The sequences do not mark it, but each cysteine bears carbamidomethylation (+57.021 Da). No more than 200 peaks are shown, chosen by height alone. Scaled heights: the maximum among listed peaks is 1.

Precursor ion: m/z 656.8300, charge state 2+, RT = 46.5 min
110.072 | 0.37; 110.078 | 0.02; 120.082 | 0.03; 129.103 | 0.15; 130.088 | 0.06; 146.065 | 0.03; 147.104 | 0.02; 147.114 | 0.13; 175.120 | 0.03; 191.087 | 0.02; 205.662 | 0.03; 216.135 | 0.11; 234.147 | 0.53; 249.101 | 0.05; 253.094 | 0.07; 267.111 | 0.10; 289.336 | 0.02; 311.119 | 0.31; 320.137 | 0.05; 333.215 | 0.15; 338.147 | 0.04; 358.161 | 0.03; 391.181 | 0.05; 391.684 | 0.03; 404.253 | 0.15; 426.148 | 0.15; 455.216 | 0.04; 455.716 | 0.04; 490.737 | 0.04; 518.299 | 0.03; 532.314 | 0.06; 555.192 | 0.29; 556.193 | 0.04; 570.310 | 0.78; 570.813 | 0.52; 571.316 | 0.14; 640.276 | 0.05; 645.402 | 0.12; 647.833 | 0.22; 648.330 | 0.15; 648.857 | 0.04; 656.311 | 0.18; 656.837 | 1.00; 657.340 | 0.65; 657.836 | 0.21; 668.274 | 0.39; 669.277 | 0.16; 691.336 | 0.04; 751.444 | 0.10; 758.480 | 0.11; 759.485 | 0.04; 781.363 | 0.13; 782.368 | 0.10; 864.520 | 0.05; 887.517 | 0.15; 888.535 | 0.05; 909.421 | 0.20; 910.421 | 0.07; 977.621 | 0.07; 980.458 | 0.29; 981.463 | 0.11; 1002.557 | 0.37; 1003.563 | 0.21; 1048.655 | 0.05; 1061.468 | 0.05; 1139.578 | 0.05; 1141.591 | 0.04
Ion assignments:
ion	m/z
precursor++	656.837
y10++	570.310
precursor++ M+1	657.340
y2	234.147
y10++ M+1	570.813
b5	668.274
y9	1002.557
immonium H	110.072
b2	311.119
b8	980.458
b4	555.192
precursor-H2O++	647.833
precursor++ M+2	657.836
y9 M+1	1003.563
b7	909.421
b5 M+1	669.277
precursor-H2O++ M+1	648.330
b3	426.148
y3	333.215
y4	404.253
y1-H2O	129.103
y8	887.517
y10++ M+2	571.316
y1	147.114
b6	781.363
y6	645.402
y7	758.480
b8 M+1	981.463
y2-H2O	216.135
b6 M+1	782.368
int. HD	253.094
b7 M+1	910.421
y1-NH3	130.088
y5	532.314
b6++	391.181
b8++	490.737
b4 M+1	556.193
b7++	455.216
y7 M+1	759.485
b7++ M+1	455.716
b6++ M+1	391.684
a1	146.065
int. DEL	358.161
Potential peptides:
1. (ac)-MHDELLQAVSK, highly likely, 90%
Theoretical neutral mass: 1311.6493 Da
Precursor mass error: -2.9 ppm
Intensity explained: 88%
Cleavages seen: 10 of 10
Protein match: Zinc finger protein 829 (ZNF829, Q3KNS6)
Protein positions: 22-32

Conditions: Organism(s): Homo sapiens. The enzyme used for digestion was trypsin. Fragmentation used: HCD.